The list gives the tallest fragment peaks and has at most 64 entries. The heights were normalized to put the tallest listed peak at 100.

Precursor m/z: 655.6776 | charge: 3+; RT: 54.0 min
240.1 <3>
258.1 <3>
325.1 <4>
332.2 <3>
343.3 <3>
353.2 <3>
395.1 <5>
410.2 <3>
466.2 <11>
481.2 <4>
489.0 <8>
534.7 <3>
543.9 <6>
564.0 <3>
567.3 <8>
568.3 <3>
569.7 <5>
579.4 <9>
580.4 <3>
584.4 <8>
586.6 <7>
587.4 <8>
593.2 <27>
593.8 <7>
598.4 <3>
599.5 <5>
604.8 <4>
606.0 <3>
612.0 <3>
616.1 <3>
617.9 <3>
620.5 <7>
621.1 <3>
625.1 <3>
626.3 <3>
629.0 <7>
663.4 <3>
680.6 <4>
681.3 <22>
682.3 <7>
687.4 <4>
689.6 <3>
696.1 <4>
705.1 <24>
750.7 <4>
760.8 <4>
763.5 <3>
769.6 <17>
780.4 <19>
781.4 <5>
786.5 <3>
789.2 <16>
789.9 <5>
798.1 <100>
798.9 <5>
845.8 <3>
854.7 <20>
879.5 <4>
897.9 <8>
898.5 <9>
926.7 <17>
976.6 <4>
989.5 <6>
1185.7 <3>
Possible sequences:
1) LGSLGEERFPVVNTAYGR (confidence 99%)
PTMs: none
Chemical formula: C87H137N25O27
Theoretical neutral mass: 1964.0116 Da
Mass error: -0.3 ppm
Intensity explained: 68%
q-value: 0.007
Observed mass: 1964.011 Da
Termini: one end was not made by the enzyme
Fragment annotation:
- 798.1: y14 2+
- 593.2: b11 2+ or y16-H2O 3+
- 705.1: y12 2+
- 681.3: y6
- 854.7: y15 2+
- 780.4: y7
- 926.7: y17 2+
- 769.6: y13 2+
- 789.2: y14-H2O 2+ or y14-NH3 2+
- 466.2: y4
- 584.4: b11-H2O 2+
- 567.3: y5
- 897.9: y16 2+
- 682.3: y6 13C
- 543.9: b10 2+
- 989.5: b9
- 395.1: y3
- 781.4: y7 13C
- 976.6: y9
- 879.5: y8
- 663.4: y6-H2O
- 240.1: b3-H2O
- 568.3: y5 13C
- 353.2: b4-H2O
- 1185.7: b11
- 410.2: b5-H2O
- 258.1: b3

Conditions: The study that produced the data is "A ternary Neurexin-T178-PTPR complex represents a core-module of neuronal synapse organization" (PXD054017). Species in the dataset: Mus musculus and Rattus norvegicus. Experimental condition: material: brain membrane fraction; treatment: affinity purification with anti-GBRA1; method: Orbitrap Elite, CID top10. Cleavage enzyme: trypsin. The fragment scans are low resolution (about ±0.5 m/z).